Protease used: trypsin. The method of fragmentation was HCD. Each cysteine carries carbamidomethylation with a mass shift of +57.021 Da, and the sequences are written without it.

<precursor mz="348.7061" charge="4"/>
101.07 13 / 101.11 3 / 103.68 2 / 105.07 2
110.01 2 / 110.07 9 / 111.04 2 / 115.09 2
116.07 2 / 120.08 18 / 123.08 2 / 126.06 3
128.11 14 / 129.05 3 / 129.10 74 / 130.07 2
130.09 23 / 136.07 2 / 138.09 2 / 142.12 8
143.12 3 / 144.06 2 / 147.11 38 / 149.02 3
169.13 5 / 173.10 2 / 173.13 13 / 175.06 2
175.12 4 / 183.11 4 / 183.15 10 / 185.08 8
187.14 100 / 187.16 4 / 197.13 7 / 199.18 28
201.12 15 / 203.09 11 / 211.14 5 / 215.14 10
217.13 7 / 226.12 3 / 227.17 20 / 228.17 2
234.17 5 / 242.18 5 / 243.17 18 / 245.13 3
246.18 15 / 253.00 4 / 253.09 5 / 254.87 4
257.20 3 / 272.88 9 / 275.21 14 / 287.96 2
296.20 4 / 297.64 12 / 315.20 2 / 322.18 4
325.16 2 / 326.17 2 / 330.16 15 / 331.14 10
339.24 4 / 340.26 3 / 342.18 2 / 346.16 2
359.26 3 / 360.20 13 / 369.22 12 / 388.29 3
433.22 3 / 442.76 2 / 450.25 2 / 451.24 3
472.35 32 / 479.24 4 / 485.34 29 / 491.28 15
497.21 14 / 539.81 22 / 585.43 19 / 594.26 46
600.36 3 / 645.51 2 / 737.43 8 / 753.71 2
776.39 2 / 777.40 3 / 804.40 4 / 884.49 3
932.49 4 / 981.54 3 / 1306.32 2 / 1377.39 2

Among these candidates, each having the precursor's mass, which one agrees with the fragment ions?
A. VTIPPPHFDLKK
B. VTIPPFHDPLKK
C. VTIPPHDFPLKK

B

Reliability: near certain, 99%
Peak assignments:
y1+: 147.11
y2+: 275.21
y3+: 388.29
y4+: 485.34
y4++: 243.17
y6+: 737.43
y6++: 369.22
y7+: 884.49
y7++: 442.76
y8+: 981.54
y8++: 491.28
y9++: 539.81
y9+++: 360.20
b2+: 201.12
y1-H2O+: 129.10
y1-NH3+: 130.09
y2-H2O+: 257.20
b2-H2O+: 183.11
b3-H2O+: 296.20
a2+: 173.13
internal-DPL: 326.17
internal-PLK: 339.24
internal-PPF: 342.18
internal-PFHD: 497.21
internal-PPFHD: 594.26
imm(K): 101.11
imm(H): 110.07
imm(F): 120.08